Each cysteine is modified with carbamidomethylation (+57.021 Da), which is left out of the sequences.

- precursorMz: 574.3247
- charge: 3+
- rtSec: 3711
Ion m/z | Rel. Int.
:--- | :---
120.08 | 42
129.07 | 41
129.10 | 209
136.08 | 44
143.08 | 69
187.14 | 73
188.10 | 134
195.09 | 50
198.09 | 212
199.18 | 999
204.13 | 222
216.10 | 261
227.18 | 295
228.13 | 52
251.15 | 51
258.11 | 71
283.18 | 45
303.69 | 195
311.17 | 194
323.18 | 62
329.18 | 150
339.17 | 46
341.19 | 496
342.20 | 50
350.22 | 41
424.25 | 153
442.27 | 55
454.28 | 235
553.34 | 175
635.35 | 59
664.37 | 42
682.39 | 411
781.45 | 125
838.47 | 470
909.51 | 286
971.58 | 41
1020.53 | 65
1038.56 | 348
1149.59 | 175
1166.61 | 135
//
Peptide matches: {"LINTIQEAGVEVIHGK": "almost certain"}
Backbone bonds with an ion: 12 of 15
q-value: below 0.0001
From protein: Ribonuclease J (rnj, A0AAX1K145)
Protein positions: 346-361
Taxon: Streptococcus mutans
Observed mass: 1719.952 Da
Order taken from the database: N3-T4, G15-K16
Annotated peaks: 204.13 is y2+, 341.19 is y3+, 454.28 is y4+, 553.34 is y5+, 682.39 is y6+, 781.45 is y7+, 838.47 is y8+, 909.51 is y9+, 1038.56 is y10+, 1166.61 is y11+, 227.18 is b2+, 442.27 is b4+, 129.10 is y1-H2O+, 323.18 is y3-H2O+, 664.37 is y6-H2O+, 1020.53 is y10-H2O+, 1149.59 is y11-NH3+, 424.25 is b4-H2O+, 199.18 is a2+, 129.07 is int AG, 188.10 is int NT-CO, 195.09 is int HG, 198.09 is int NT-H2O, 216.10 is int NT, 228.13 is int IN, 251.15 is int IH, 258.11 is int QE, 311.17 is int INT-H2O, 329.18 is int INT

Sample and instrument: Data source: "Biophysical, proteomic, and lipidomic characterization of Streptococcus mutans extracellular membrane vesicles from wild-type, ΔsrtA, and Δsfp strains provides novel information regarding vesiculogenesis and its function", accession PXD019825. Material from Streptococcus mutans serotype C was analysed. The sample: material: cytoplasmic membrane; medium: Terleckyj defined medium; genotype: sfp deletion. Peptides were produced with trypsin as the protease. The spectra were recorded on Q Exactive HF.